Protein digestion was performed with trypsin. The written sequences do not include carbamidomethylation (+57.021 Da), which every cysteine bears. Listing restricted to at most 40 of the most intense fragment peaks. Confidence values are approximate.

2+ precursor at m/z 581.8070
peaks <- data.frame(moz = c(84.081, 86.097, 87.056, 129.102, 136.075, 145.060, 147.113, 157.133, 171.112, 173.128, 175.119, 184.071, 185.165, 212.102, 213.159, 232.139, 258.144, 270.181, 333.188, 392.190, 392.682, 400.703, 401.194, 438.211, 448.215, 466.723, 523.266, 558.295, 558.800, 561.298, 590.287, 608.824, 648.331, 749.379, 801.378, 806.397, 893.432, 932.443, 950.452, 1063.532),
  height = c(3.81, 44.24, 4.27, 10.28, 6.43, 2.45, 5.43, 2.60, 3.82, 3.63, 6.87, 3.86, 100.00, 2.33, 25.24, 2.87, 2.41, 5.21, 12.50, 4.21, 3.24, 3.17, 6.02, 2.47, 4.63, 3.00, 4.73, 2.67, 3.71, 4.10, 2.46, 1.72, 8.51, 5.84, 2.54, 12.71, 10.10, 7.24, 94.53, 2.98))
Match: VIGSGTSLDSAR
How sure: 0.99
Mods: none; Formula: C47H83N15O19; Intensity explained: 83%; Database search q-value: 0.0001
Marked peaks:
y_1: 175.119
y_3: 333.188
y_4: 448.215
y_5: 561.298
y_6: 648.331
y_7: 749.379
y_8: 806.397
y_9: 893.432
y_10: 950.452
y_11: 1063.532
b_2: 213.159
b_3: 270.181
y_9-H2O++: 438.211
y_10-H2O: 932.443
y_10-H2O++: 466.723
y_11-H2O++: 523.266
a_2: 185.165
int. GS: 145.060
int. IG: 171.112
int. IGS: 258.144
imm. L/I: 86.097